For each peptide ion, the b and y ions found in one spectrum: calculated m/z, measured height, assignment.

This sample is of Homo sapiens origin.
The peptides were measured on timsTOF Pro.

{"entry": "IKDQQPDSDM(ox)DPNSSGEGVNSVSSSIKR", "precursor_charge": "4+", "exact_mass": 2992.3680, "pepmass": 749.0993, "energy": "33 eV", "ions": [[357.213, 1000, "b3"], [456.725, 981, "b8++"], [587.756, 865, "b10++"], [590.362, 711, "y5"], [613.330, 558, "b5"], [660.349, 221, "y13++"], [677.394, 836, "y6"], [703.865, 683, "y14++"], [747.381, 740, "y15++"], [750.817, 173, "b13++"], [776.462, 673, "y7"], [804.403, 731, "y16++"], [825.410, 846, "b7"], [852.929, 625, "y17++"], [863.495, 481, "y8"], [959.392, 461, "b18++"], [977.537, 452, "y9"], [983.960, 836, "y19++"], [1027.469, 596, "b9"], [1133.627, 346, "y11"], [1289.531, 240, "b11"], [1289.546, 240, "b25++"]]}

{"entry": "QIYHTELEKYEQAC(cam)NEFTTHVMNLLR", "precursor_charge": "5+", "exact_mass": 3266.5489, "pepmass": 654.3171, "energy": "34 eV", "ions": [[401.287, 410, "y3"], [492.276, 1000, "y8++"], [515.330, 298, "y4"], [542.272, 447, "b4"], [542.800, 521, "y9++"], [616.334, 553, "y10++"], [646.370, 734, "y5"], [680.856, 223, "y11++"], [717.849, 378, "b11++"], [745.439, 590, "y6"], [772.362, 239, "b6"], [817.893, 404, "y13++"], [882.498, 192, "y7"], [885.446, 314, "b7"], [983.545, 239, "y8"], [1014.489, 234, "b8"], [1084.593, 239, "y9"]]}

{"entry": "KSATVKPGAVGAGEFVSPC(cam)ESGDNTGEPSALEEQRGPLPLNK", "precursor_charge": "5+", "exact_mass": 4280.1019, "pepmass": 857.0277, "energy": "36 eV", "ions": [[261.156, 433, "y2"], [471.293, 506, "y4"], [487.287, 408, "b5"], [615.382, 384, "b6"], [627.346, 616, "b14++"], [700.880, 708, "b15++"], [738.451, 433, "y7"], [750.414, 1000, "b16++"], [776.428, 372, "y14++"], [793.930, 854, "b17++"], [824.954, 549, "y15++"], [917.987, 530, "y17++"], [968.510, 195, "y18++"], [986.993, 506, "b20++"], [1111.556, 354, "y21++"], [1116.534, 390, "b23++"], [1219.593, 573, "y23++"], [1348.135, 305, "y25++"]]}

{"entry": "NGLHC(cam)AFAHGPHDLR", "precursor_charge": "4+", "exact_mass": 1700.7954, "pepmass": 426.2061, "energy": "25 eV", "ions": [[288.203, 693, "y2"], [347.685, 575, "y6++"], [403.230, 653, "y3"], [416.215, 662, "y7++"], [422.215, 472, "b4"], [451.733, 771, "y8++"], [525.267, 1000, "y9++"], [540.289, 622, "y4"], [560.786, 693, "y10++"], [581.764, 94, "b11++"], [637.342, 575, "y5"], [640.801, 417, "y11++"], [653.282, 866, "b6"], [694.363, 520, "y6"], [764.349, 173, "b14++"], [794.383, 480, "y14++"], [902.459, 488, "y8"], [1049.528, 614, "y9"]]}

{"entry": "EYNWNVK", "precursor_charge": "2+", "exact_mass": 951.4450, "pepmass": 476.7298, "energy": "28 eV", "ions": [[246.181, 689, "y2"], [360.224, 447, "y3"], [407.156, 189, "b3"], [546.303, 1000, "y4"], [660.346, 408, "y5"], [823.410, 354, "y6"]]}

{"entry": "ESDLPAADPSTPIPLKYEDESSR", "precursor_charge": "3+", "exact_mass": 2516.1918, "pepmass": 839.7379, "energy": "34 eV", "ions": [[332.109, 479, "b3"], [445.193, 653, "b4"], [478.226, 521, "y4"], [684.320, 579, "b7"], [717.367, 719, "y12++"], [799.347, 471, "b8"], [859.933, 958, "y15++"], [917.447, 620, "y16++"], [952.965, 1000, "y17++"], [988.484, 587, "y18++"], [1037.010, 876, "y19++"]]}

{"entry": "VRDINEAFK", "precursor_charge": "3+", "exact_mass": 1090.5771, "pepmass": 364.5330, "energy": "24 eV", "ions": [[256.177, 206, "b2"], [294.181, 519, "y2"], [304.656, 435, "y5++"], [365.218, 210, "y3"], [371.204, 1000, "b3"], [484.288, 393, "b4"], [494.261, 229, "y4"], [496.762, 575, "y8++"], [598.331, 374, "b5"], [608.304, 323, "y5"], [727.373, 327, "b6"]]}

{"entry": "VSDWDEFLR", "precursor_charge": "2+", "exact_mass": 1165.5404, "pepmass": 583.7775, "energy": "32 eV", "ions": [[288.203, 328, "y2"], [302.135, 995, "b3"], [435.271, 561, "y3"], [488.214, 298, "b4"], [564.314, 697, "y4"], [603.241, 106, "b5"], [679.341, 1000, "y5"], [865.420, 535, "y6"], [980.447, 288, "y7"], [1067.479, 364, "y8"]]}

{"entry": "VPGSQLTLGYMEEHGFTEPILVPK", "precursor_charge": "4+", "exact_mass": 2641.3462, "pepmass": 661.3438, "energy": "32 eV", "ions": [[254.150, 352, "b3"], [343.234, 484, "y3"], [456.318, 625, "y4"], [469.241, 703, "b5"], [569.402, 281, "y5"], [582.325, 977, "b6"], [666.455, 570, "y6"], [683.372, 1000, "b7"], [795.497, 523, "y7"], [796.456, 945, "b8"], [813.913, 578, "y14++"], [853.478, 695, "b9"], [873.911, 648, "b16++"], [895.445, 766, "y15++"], [896.545, 305, "y8"], [923.956, 477, "y16++"], [924.435, 695, "b17++"], [1043.614, 180, "y9"]]}

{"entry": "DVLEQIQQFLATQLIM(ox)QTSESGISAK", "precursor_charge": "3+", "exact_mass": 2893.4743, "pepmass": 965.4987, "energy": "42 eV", "ions": [[215.103, 240, "b2"], [305.182, 1000, "y3"], [328.187, 672, "b3"], [457.229, 424, "b4"], [475.287, 840, "y5"], [504.254, 472, "y10++"], [585.288, 256, "b5"], [634.314, 616, "y12++"], [691.362, 832, "y7"], [698.372, 560, "b6"], [778.394, 616, "y8"], [826.430, 528, "b7"], [840.927, 456, "y16++"], [879.442, 408, "y9"], [897.469, 760, "y17++"], [954.489, 368, "b8"], [1007.500, 504, "y10"], [1035.033, 696, "y19++"], [1101.557, 800, "b9"], [1154.536, 464, "y11"], [1267.620, 392, "y12"]]}

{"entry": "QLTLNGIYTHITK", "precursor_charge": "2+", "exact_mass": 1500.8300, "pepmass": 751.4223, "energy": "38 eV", "ions": [[242.150, 771, "b2"], [343.198, 467, "b3"], [361.245, 1000, "y3"], [498.303, 552, "y4"], [599.351, 838, "y5"], [762.414, 914, "y6"], [932.520, 876, "y8"], [1046.563, 791, "y9"], [1159.647, 95, "y10"], [1260.695, 390, "y11"]]}

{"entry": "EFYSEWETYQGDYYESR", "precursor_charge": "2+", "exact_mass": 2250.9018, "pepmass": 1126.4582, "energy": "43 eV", "ions": [[527.214, 570, "b4"], [717.320, 718, "y5"], [842.336, 718, "b6"], [889.369, 1000, "y7"], [971.378, 276, "b7"], [1017.427, 337, "y8"], [1180.491, 564, "y9"]]}

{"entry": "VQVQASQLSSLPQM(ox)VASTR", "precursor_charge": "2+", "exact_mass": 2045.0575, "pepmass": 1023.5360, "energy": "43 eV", "ions": [[526.298, 1000, "b5"], [533.304, 414, "y5"], [905.451, 485, "y8"], [941.505, 374, "b9"], [1018.535, 434, "y9"], [1192.599, 626, "y11"], [1305.683, 838, "y12"]]}